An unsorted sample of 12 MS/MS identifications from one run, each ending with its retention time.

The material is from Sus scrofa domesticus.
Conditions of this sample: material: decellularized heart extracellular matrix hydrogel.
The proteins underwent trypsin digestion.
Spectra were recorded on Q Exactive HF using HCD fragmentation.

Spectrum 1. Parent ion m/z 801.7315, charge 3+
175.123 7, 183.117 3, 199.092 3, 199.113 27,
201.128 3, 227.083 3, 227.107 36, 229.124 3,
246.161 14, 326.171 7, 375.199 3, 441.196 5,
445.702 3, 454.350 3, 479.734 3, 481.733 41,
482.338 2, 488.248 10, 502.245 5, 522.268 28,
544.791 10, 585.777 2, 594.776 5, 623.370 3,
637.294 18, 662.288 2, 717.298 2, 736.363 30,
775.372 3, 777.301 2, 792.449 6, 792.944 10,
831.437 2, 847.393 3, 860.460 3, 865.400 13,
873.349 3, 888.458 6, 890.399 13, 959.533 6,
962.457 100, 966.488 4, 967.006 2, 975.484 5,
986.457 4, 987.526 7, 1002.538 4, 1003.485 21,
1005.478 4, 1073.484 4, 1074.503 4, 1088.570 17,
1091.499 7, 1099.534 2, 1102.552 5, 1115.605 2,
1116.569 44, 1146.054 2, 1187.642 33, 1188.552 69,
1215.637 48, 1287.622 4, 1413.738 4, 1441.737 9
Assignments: y8 (962.457), y10 (1188.552), b10 (1215.637), b9 (1116.569), y8²⁺ (481.733), a10 (1187.642), y6 (736.363), y4 (522.268), b8 (1003.485), y5 (637.294), a9 (1088.570), y7 (865.400), b7 (890.399), b12 (1441.737), y9 (1091.499), internal-VPE (326.171), y10²⁺ (594.776), a8 (975.484), internal-PEVD (441.196), b8²⁺ (502.245), a12 (1413.738), y11 (1287.622), y9-H2O (1073.484), y16²⁺ (966.488), b8-NH3 (986.457), b7²⁺ (445.702), y3 (375.199), y7-H2O (847.393), b9-NH3 (1099.534), y10-H2O²⁺ (585.777)
Top hit: LDNEFDRLLVPEPEVDFEAR
Est. probability: 0.95
Runners-up: -
Eluted at 43.9 min

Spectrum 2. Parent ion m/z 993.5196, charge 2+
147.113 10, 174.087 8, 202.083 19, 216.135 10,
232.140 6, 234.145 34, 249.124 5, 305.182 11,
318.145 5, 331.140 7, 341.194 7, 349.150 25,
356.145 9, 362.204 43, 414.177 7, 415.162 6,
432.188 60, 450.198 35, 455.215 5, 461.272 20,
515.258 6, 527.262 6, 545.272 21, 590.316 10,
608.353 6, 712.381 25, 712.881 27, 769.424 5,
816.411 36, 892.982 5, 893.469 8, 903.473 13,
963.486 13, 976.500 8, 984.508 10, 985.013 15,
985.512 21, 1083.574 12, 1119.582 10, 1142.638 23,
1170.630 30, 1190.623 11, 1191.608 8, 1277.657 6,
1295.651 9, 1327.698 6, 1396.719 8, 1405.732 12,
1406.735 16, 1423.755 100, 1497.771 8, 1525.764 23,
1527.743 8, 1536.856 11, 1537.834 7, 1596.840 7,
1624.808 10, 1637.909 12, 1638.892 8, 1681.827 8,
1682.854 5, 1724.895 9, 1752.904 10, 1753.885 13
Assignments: y14 (1423.755), b4-H2O (432.188), y4 (362.204), y8 (816.411), b4 (450.198), y2 (234.145), b11 (1170.630), y14²⁺ isotope (712.881), y14²⁺ (712.381), b3 (349.150), a11 (1142.638), b14 (1525.764), parent-NH3²⁺ isotope (985.512), b5-H2O (545.272), y5 (461.272), b2 (202.083), y14-NH3 (1406.735), parent-NH3²⁺ (985.013), b8 (903.473), y11 (1083.574), y14-H2O (1405.732), y3 (305.182), y1 (147.113), b17 (1752.904), y6 (590.316), y2-H2O (216.135), parent-H2O²⁺ (984.508), internal-PEE (356.145), a17 (1724.895), b13 (1396.719), a14 (1497.771), a2 (174.087), b3-H2O (331.140), internal-PSR (341.194), internal-PSRPGI (608.353), internal-FT (249.124), y17²⁺ (892.982), internal-PEEV (455.215)
Top hit: NSFTIPSRPGIPEEVGASK
Est. probability: 0.99
Runners-up: -
Eluted at 35.4 min

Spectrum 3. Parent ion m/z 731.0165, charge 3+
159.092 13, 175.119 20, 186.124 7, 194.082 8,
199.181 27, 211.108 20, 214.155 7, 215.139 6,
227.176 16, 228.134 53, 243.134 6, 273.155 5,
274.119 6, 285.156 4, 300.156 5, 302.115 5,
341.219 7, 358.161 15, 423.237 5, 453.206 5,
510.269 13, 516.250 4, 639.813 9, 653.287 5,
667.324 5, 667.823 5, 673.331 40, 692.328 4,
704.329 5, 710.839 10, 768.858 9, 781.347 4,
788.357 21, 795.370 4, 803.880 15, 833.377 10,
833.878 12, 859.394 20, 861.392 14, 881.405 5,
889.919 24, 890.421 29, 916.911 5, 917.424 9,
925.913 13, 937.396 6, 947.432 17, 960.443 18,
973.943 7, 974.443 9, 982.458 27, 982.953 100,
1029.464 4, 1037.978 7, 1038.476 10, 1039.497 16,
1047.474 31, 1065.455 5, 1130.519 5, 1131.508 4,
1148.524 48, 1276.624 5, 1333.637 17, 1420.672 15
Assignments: b2 (228.134), y10 (1148.524), y5 (673.331), y9 (1047.474), y17²⁺ (982.458), y6 (788.357), b2-NH3 (211.108), y7 (859.394), y1 (175.119), y8 (960.443), y12 (1333.637), y14²⁺ (803.880), y13 (1420.672), internal-LED (358.161), y15²⁺ (861.392), y4 (510.269), y16²⁺ (925.913), W immonium (159.092), y18-NH3²⁺ isotope (1038.476), y13²⁺ (710.839), y17-NH3²⁺ isotope (974.443), internal-GK (186.124), b3 (341.219), y18-NH3²⁺ (1037.978), y17-NH3²⁺ (973.943), internal-LE-CO (215.139), internal-LE (243.134), internal-WS (274.119), internal-SGK (273.155), y3 (423.237), y11 (1276.624), y16-H2O²⁺ (916.911), y12²⁺ isotope (667.823), y12²⁺ (667.324), y10-H2O (1130.519), internal-DW (302.115), y14-NH3²⁺ (795.370), y9-H2O (1029.464)
Top hit: VQLEDWSGKTSTADYSTFR
Est. probability: 0.99
Runners-up: -
Eluted at 36.6 min

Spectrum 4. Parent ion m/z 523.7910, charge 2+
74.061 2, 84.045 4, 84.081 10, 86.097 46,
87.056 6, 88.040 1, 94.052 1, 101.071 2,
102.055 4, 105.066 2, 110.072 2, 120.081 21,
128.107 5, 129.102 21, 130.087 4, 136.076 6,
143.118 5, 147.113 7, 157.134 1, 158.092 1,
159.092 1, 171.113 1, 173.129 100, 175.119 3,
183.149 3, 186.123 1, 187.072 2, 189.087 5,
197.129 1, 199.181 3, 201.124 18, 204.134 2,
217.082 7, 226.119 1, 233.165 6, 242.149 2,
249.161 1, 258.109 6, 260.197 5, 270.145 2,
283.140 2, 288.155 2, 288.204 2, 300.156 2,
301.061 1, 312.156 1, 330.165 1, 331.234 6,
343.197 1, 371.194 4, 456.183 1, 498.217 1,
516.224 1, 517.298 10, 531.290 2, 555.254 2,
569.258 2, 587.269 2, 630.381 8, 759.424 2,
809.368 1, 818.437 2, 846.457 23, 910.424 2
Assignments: a2 (173.129), L/I immonium (86.097), y8 (846.457), y1-H2O (129.102), b2 (201.124), K-NH3 immonium (84.081), y5 (517.298), y6 (630.381), y1 (147.113), internal-SE (217.082), y3 (331.234), internal-GEA (258.109), internal-SE-CO (189.087), internal-IG-CO (143.118), y2 (260.197), internal-IGEA (371.194), E immonium (102.055), y1-NH3 (130.087), E-H2O immonium (84.045), y7 (759.424), internal-GE (187.072), b3-H2O (270.145), b3 (288.155), internal-EIG (300.156), internal-ISE-H2O (312.156), internal-ISE (330.165), internal-IG (171.113)
Top hit: SISEIGEALK
Est. probability: 0.99
Runners-up: -
Eluted at 35.0 min

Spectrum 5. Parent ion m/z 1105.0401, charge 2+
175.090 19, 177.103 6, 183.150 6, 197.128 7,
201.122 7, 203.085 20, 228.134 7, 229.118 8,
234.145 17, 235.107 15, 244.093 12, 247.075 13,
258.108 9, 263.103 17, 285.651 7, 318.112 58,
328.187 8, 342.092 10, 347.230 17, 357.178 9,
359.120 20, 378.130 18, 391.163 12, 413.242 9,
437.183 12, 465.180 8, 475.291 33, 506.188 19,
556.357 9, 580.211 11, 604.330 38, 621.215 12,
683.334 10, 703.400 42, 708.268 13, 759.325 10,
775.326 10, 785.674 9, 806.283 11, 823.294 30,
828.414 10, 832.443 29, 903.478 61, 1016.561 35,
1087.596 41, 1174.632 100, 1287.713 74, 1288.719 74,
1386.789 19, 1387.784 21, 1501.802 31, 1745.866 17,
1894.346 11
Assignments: y11 (1174.632), y12 isotope (1288.719), y12 (1287.713), y8 (903.478), b3 (318.112), y6 (703.400), y10 (1087.596), y5 (604.330), y9 (1016.561), y4 (475.291), y14 (1501.802), b7 (823.294), y7 (832.443), y13 isotope (1387.784), internal-DQD (359.120), b2 (203.085), internal-DFDQ (506.188), a2 (175.090), y13 (1386.789), internal-DFD (378.130), y2 (234.145), internal-DF (263.103), y3 (347.230), internal-DF-CO (235.107), b6 (708.268), internal-MD (247.075), a4 (437.183), internal-DQ (244.093), internal-FDQ (391.163), b5 (580.211), internal-EQ (258.108), internal-LAEV (413.242), internal-VEQ (357.178), b4 (465.180), internal-EV (229.118), internal-DVL (328.187), internal-LS (201.122)
Top hit: AMDFDQDVLSALAEVEQLSK
Est. probability: 0.99
Runners-up: -
Eluted at 53.9 min

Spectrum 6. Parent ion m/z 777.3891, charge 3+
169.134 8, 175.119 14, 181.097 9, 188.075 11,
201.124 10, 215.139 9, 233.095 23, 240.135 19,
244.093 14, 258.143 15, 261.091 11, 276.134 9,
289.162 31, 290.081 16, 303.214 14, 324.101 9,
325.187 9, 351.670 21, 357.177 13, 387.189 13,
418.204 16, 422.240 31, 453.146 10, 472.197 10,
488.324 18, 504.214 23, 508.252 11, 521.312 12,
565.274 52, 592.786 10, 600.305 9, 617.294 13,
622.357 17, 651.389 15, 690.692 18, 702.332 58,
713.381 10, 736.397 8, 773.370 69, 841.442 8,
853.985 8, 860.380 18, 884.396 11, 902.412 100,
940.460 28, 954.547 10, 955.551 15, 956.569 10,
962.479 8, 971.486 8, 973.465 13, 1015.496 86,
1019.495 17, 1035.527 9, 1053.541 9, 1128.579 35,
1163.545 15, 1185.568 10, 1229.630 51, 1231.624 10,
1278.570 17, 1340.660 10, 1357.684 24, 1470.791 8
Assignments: y7 (902.412), y8 (1015.496), y6 (773.370), y5 (702.332), y4 (565.274), y10 (1229.630), y9 (1128.579), y2 (289.162), y11 (1357.684), b4 (504.214), a2 (233.095), y5²⁺ (351.670), internal-EK-H2O (240.135), b7 (860.380), y17³⁺ (690.692), y3 (418.204), internal-EK (258.143), y1 (175.119), internal-NE (244.093), internal-LNE (357.177), y6²⁺ (387.189), b8 (973.465), b5 (617.294), b2 (261.091), y7-H2O (884.396), y8²⁺ (508.252), b10-H2O²⁺ (592.786), y11-NH3 (1340.660), y17²⁺ (1035.527), internal-TL (215.139), y16²⁺ (971.486), y16-H2O²⁺ (962.479)
Top hit: MEKDLNELQTLIEAHFENR
Est. probability: 0.99
Runners-up: -
Eluted at 41.8 min

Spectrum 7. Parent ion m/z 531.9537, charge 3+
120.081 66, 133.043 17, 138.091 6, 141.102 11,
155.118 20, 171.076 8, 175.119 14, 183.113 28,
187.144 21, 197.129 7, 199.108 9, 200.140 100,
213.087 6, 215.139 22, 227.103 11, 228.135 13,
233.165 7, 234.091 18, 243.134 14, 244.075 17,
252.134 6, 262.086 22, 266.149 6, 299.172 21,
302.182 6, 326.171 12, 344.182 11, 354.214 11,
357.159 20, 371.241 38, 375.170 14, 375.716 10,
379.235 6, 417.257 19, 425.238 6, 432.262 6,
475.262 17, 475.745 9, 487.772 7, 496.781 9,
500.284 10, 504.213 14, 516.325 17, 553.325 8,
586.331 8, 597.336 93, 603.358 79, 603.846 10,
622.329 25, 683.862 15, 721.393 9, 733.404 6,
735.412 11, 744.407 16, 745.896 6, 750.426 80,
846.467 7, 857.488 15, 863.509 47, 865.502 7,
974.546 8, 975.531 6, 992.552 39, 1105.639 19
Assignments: a2 (200.140), y6 (750.426), y5 (603.358), F immonium (120.081), y7 (863.509), y8 (992.552), internal-TL (215.139), internal-C(cam)T (262.086), internal-TL-CO (187.144), internal-LC(cam)T-H2O (357.159), y9 (1105.639), y3 (417.257), internal-C(cam)T-CO (234.091), y4 (516.325), C(cam) immonium (133.043), internal-C(cam)T-H2O (244.075), y11²⁺ (683.862), internal-LC(cam)T (375.170), internal-LE (243.134), internal-C(cam)TLE (504.213), b2 (228.135), internal-TLE-H2O (326.171), internal-TLE (344.182), y10²⁺ (603.846), y6²⁺ (375.716), y8²⁺ (496.781), y5-NH3 (586.331), y9²⁺ (553.325), y8-H2O (974.546), y8-H2O²⁺ (487.772), internal-TL-H2O (197.129), y6-NH3 (733.404), y8-NH3 (975.531), y7²⁺ (432.262), y5²⁺ (302.182)
Top hit: NLC(cam)TLELFSVNRK
Est. probability: 0.99
Runners-up: -
Eluted at 37.6 min

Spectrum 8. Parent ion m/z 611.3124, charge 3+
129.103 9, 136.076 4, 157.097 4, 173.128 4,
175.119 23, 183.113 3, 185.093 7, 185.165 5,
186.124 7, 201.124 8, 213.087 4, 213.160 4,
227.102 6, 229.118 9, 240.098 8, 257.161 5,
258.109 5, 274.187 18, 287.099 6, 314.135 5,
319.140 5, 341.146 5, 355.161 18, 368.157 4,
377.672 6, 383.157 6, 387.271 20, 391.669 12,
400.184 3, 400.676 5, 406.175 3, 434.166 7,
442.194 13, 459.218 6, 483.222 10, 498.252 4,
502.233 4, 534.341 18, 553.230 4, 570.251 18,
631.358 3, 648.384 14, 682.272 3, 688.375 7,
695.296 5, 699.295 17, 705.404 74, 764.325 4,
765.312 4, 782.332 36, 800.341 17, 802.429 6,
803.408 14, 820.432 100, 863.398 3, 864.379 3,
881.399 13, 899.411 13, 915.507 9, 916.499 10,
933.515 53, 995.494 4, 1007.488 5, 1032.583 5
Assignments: y7 (820.432), y6 (705.404), y8 (933.515), b7-H2O (782.332), y1 (175.119), y3 (387.271), y4 (534.341), b5 (570.251), internal-PEQ (355.161), y2 (274.187), b7 (800.341), b6 (699.295), y7-NH3 (803.408), y5 (648.384), b8-H2O (881.399), b8 (899.411), b4 (442.194), internal-PEQQ (483.222), y8-H2O (915.507), internal-LD (229.118), internal-TV (201.124), internal-EQ-H2O (240.098), b2 (185.093), y6-NH3 (688.375), internal-DGNF (434.166), internal-PE (227.102), internal-DGN (287.099), internal-GNF (319.140), b3 (314.135), y9 (1032.583), internal-VL-CO (185.165), internal-EQ (258.109), y2-NH3 (257.161), a2 (157.097), internal-TV-CO (173.128), internal-VL (213.160), b5-NH3 (553.230), y5-NH3 (631.358), internal-TV-H2O (183.113), internal-LDGN (400.184), b6-NH3 (682.272)
Top hit: SPEQQETVLDGNFIVR
Est. probability: 0.99
Runners-up: -
Eluted at 39.5 min

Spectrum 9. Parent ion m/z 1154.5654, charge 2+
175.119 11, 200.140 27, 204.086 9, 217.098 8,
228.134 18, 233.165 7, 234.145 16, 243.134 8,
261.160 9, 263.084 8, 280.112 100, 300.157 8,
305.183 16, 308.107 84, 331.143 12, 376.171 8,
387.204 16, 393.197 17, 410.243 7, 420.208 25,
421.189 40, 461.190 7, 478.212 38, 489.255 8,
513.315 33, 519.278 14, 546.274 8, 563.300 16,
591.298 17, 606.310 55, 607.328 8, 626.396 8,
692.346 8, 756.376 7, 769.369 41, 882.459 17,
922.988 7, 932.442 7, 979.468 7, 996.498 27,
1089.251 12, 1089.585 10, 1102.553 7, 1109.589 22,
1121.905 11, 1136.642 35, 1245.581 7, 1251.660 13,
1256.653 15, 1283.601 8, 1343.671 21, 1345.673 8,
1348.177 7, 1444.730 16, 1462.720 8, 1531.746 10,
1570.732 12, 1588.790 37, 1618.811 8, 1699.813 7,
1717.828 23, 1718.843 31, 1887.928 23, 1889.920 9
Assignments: a2 (280.112), b2 (308.107), y6 (606.310), y7 (769.369), b3 (421.189), b4 (478.212), y15 (1588.790), y16 isotope (1718.843), y9 (996.498), internal-LN-CO (200.140), y4 (420.208), y16 (1717.828), y18 (1887.928), y10 (1109.589), y12 (1343.671), internal-LN (228.134), b5 (591.298), y8 (882.459), a3 (393.197), y2 (234.145), y3 (305.183), a5 (563.300), y13 (1444.730), y11 (1256.653), y5 (519.278), y14 (1531.746), internal-FI (261.160), internal-LE (243.134), internal-GLE (300.157), internal-FI-CO (233.165), y16-H2O (1699.813), y9-NH3 (979.468)
Top hit: C(cam)FIGLEGSTSFLNLYSVDASK
Est. probability: 0.99
Runners-up: -
Eluted at 47.1 min

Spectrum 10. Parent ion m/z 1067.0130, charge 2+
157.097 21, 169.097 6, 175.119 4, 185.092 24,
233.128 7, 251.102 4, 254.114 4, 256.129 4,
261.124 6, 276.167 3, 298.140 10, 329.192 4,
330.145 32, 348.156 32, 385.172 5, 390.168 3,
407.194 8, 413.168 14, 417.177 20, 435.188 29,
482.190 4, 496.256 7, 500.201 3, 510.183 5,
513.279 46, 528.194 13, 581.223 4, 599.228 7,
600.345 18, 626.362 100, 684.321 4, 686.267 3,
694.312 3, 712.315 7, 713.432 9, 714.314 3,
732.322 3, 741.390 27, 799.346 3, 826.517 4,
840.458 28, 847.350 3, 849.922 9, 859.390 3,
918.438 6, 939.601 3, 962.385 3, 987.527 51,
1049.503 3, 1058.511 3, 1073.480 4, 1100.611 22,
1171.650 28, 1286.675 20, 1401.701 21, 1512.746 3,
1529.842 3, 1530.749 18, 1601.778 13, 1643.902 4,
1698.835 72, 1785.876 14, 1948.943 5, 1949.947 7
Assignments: y6 (626.362), y16 (1698.835), y9 (987.527), y5 (513.279), b3 (348.156), b3-H2O (330.145), b4 (435.188), y11 (1171.650), y8 (840.458), y7 (741.390), b2 (185.092), y10 (1100.611), y13 (1401.701), a2 (157.097), y12 (1286.675), b4-H2O (417.177), y14 (1530.749), y17 (1785.876), internal-PAED (413.168), internal-PAEDD (528.194), y15 (1601.778), internal-PAE (298.140), y16²⁺ (849.922), a4 (407.194), internal-PAEDDA (599.228), y18 isotope (1949.947), internal-PY-CO (233.128), y5-NH3 (496.256), internal-PY (261.124), internal-PA (169.097), y18 (1948.943), internal-SPAE (385.172), internal-YS (251.102), y3 (329.192), internal-SPA (256.129), y1 (175.119), b7 (732.322), b8 (847.350), b7-H2O (714.314), y14-H2O (1512.746)
Top hit: SPYSPAEDDALFVDLPSGPR
Est. probability: 0.99
Runners-up: -
Eluted at 43.0 min

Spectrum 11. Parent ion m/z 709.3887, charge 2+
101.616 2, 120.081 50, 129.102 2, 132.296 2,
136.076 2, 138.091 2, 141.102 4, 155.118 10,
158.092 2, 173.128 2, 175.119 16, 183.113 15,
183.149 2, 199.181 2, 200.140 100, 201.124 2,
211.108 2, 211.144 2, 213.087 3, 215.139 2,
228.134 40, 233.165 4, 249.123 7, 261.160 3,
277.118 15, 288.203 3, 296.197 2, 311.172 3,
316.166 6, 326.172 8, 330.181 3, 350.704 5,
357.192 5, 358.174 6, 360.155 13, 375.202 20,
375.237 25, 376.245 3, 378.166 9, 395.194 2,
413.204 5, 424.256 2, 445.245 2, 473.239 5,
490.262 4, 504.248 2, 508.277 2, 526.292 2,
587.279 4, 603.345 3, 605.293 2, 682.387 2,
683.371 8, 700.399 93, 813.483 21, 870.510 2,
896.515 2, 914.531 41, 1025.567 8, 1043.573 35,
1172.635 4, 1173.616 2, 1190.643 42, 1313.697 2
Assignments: a2 (200.140), y6 (700.399), F immonium (120.081), y10 (1190.643), y8 (914.531), b2 (228.134), y9 (1043.573), y3 (375.237), y7 (813.483), b3 (375.202), y1 (175.119), internal-SI-H2O (183.113), internal-FE (277.118), internal-FET-H2O (360.155), internal-FET (378.166), y9-H2O (1025.567), internal-PLD (326.172), y6-NH3 (683.371), internal-FE-CO (249.123), b3-NH3 (358.174), y4-NH3 (473.239), b3-H2O (357.192), y6²⁺ (350.704), internal-PLDS (413.204), b5-H2O (587.279), internal-LF-CO (233.165), y10-H2O (1172.635), y4 (490.262), internal-LF (261.160), y5 (603.345), y2 (288.203), b2-NH3 (211.108), internal-LP-CO (183.149), internal-TL (215.139), internal-SI (201.124), b5 (605.293), internal-SI-CO (173.128), internal-LP (211.144), y8-H2O (896.515), y10-NH3 (1173.616), b4 (504.248), y6-H2O (682.387), y1-NH3 (158.092)
Top hit: NLFETLPLDSIR
Est. probability: 0.99
Runners-up: -
Eluted at 44.3 min

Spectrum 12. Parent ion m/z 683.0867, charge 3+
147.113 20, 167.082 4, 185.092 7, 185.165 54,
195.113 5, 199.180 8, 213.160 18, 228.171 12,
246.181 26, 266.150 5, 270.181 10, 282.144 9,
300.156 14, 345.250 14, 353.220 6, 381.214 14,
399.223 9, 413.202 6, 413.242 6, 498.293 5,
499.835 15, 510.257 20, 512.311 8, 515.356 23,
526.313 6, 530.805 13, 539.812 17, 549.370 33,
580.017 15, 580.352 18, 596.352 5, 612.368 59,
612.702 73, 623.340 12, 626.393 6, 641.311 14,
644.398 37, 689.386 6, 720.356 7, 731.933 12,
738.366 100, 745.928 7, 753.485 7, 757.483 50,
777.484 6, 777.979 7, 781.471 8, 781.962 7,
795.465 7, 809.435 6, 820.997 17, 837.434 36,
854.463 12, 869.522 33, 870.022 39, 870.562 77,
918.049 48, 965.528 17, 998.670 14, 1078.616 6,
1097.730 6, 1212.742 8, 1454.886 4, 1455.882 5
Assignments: y8 (870.562), y17³⁺ isotope (612.702), y17³⁺ (612.368), a2 (185.165), y7 (757.483), y17²⁺ (918.049), y16²⁺ isotope (870.022), y6 (644.398), y16²⁺ (869.522), y10²⁺ (549.370), y2 (246.181), y5 (515.356), internal-PPSVE (510.257), y1 (147.113), y16³⁺ isotope (580.352), b2 (213.160), y15²⁺ (820.997), y16³⁺ (580.017), y9²⁺ (499.835), internal-PSVELD (641.311), internal-IEG (300.156), y3 (345.250), y9 (998.670), internal-VPPS (381.214), y2-H2O (228.171), internal-PPSVEL (623.340), internal-GLV (270.181), internal-EGLV (399.223), internal-PPS (282.144), y14²⁺ isotope (777.979), internal-PS (185.092), b15²⁺ (795.465), y6-H2O (626.393), internal-PSVE (413.202), internal-LIEG (413.242), y10 (1097.730), y14²⁺ (777.484), internal-PP (195.113), y13 isotope (1455.882), internal-PS-H2O (167.082), y13 (1454.886)
Top hit: LVPPSVELDVKLIEGLVVK
Est. probability: 0.99
Runners-up: -
Eluted at 47.4 min